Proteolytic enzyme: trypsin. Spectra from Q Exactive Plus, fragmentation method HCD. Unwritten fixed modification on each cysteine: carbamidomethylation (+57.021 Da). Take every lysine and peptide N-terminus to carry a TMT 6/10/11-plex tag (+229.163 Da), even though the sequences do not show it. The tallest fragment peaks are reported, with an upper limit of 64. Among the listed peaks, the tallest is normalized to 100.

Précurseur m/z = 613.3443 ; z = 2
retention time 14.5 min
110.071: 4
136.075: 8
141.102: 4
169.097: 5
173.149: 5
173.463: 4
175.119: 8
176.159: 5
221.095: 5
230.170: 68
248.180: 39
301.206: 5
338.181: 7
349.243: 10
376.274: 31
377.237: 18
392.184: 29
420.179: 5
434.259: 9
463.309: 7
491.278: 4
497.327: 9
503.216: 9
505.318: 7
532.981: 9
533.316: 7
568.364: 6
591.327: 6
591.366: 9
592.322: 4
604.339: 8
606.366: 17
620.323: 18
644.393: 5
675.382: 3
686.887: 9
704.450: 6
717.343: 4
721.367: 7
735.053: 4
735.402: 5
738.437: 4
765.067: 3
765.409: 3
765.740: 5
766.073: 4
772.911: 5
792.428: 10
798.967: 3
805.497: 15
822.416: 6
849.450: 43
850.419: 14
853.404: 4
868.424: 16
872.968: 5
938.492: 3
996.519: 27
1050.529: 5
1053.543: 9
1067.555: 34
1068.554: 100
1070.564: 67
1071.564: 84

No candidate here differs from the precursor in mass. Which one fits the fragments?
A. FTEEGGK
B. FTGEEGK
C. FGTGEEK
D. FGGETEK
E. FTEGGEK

Choice D (FGGETEK).

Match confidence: 99%
Identified fragments: y1 +K (376.274), y2 +E (505.318), y3 +T (606.366), y4 +E (735.402), y5 +G (792.428), y6 +G (849.450), b1 +F (377.237), b2 +G (434.259), b3 +G (491.278), b4 +E (620.323), b5 +T (721.367), b6 +E (850.419), a1 (349.243), a6 (822.416), prec-H2O(2+) (604.339), whole tag (230.170)